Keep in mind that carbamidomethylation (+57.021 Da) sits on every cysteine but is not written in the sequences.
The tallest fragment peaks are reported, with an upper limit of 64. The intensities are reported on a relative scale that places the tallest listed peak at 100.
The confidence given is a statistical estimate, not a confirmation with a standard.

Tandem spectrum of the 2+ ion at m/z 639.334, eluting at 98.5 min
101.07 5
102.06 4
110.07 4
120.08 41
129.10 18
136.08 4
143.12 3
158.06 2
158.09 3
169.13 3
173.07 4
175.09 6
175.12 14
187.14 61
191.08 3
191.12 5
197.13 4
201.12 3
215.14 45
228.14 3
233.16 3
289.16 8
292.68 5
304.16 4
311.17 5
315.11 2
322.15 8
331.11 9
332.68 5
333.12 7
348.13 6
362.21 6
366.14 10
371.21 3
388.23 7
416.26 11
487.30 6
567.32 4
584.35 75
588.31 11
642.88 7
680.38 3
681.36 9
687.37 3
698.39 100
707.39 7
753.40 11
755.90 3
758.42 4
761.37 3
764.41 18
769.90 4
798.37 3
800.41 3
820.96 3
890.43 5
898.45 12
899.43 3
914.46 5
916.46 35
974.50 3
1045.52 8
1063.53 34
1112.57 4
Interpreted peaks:
175.12 → y1
289.16 → y2
388.23 → y3
487.30 → y4
584.35 → y5
292.68 → y5²⁺
698.39 → y6
916.46 → y7
1063.53 → y8
215.14 → b2
362.21 → b3
890.43 → b7
158.09 → y1-NH3
371.21 → y3-NH3
567.32 → y5-NH3
681.36 → y6-NH3
899.43 → y7-NH3
197.13 → b2-H2O
187.14 → a2
311.17 → NPV internal
333.12 → W(diox)N internal
366.14 → FW(diox) internal
120.08 → Imm-F
Peptide candidates:
- TLFW(diox)NPVVNR (prob. 90%)
Formula: C59H88N16O16
Calculated monoisotopic mass: 1276.6564 Da
Bond coverage: 8 of 9
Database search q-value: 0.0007
Source protein: Cytochrome c oxidase subunit 13, mitochondrial (COX13, P32799)
Protein positions: 114-123
Taxon: Saccharomyces cerevisiae
Precursor neutral mass: 1276.653 Da

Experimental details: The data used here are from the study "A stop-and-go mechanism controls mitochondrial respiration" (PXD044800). The sample comes from Saccharomyces cerevisiae. The study asks how assembly of respiratory complex IV and ATP synthase (complex V) is coordinated in yeast mitochondria, identifying the protein Mra1 as a brake on complex IV assembly. Mitochondria from wild-type and knockout yeast were analysed by complexome profiling (blue-native gel slices) and by differential label-free proteomics of triplicate mitochondrial preparations. Recorded for this sample: material: mitochondria. Peptides were produced with trypsin as the protease. Recorded on Orbitrap Exploris 480.